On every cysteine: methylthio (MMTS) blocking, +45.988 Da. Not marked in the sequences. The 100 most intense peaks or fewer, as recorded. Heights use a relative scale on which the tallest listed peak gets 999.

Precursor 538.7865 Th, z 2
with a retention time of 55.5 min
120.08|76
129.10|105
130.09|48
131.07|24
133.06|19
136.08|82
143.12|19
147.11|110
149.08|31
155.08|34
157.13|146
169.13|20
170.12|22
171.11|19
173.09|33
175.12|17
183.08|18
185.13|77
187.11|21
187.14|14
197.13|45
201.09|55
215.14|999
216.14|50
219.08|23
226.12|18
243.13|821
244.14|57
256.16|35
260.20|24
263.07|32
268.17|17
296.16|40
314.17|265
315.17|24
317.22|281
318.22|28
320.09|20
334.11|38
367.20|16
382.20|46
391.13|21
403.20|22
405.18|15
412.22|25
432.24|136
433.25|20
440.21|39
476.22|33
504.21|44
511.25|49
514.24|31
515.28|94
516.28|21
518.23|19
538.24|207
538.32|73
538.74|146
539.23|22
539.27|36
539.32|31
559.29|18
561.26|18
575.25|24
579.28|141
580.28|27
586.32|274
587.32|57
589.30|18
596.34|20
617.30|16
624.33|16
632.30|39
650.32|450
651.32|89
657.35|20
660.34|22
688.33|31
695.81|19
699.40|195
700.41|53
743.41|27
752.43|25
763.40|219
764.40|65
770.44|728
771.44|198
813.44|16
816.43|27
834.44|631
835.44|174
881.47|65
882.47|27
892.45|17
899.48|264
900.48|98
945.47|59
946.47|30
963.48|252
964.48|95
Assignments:
| m/z | ion |
|---|---|
| 147.11 | y1 |
| 260.20 | y2 |
| 317.22 | y3 |
| 432.24 | y4 |
| 579.28 | y5 |
| 650.32 | y6 |
| 763.40 | y7 |
| 382.20 | y7²⁺ |
| 834.44 | y8 |
| 963.48 | y9 |
| 243.13 | b2 |
| 314.17 | b3 |
| 129.10 | y1-H2O |
| 130.09 | y1-NH3 |
| 515.28 | y5-CH4SO |
| 561.26 | y5-H2O |
| 586.32 | y6-CH4SO |
| 632.30 | y6-H2O |
| 699.40 | y7-CH4SO |
| 770.44 | y8-CH4SO |
| 816.43 | y8-H2O |
| 899.48 | y9-CH4SO |
| 945.47 | y9-H2O |
| 296.16 | b3-H2O |
| 215.14 | a2 |
| 143.12 | internal-GL-CO |
| 157.13 | internal-AL-CO |
| 171.11 | internal-GL |
| 173.09 | internal-EA-CO |
| 183.08 | internal-EA-H2O |
| 185.13 | internal-AL |
| 201.09 | internal-EA |
| 219.08 | internal-AM(+15.99) |
| 256.16 | internal-ALA |
| 263.07 | internal-M(+15.99)D |
| 320.09 | internal-M(+15.99)DG |
| 334.11 | internal-AM(+15.99)D |
| 391.13 | internal-AM(+15.99)DG |
| 403.20 | internal-ALAM(+15.99) |
| 216.14 | a2 13C |
| 244.14 | b2 13C |
| 315.17 | b3 13C |
| 318.22 | y3 13C |
| 433.25 | y4 13C |
| 516.28 | y5-CH4SO 13C |
| 580.28 | y5 13C |
| 587.32 | y6-CH4SO 13C |
| 651.32 | y6 13C |
| 700.41 | y7-CH4SO 13C |
| 764.40 | y7 13C |
| 771.44 | y8-CH4SO 13C |
| 835.44 | y8 13C |
| 900.48 | y9-CH4SO 13C |
| 946.47 | y9-H2O 13C |
| 964.48 | y9 13C |
Suggested sequence: IEALAM(+15.99)DGLK
Confidence: confident, 99%
Runners-up: -
Mods: oxidation on M6; Molecular formula: C46H81N11O16S; Matched intensity: 83%; Source protein: LysM domain-containing protein (AXG93_4448s1050, A0A176VD03); Residues: 1430-1439; Residues whose order the peaks leave open: none

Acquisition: The sample was sourced from Marchantia polymorpha. Proteolysis was carried out with trypsin. Acquisition: HCD on Orbitrap Exploris 480.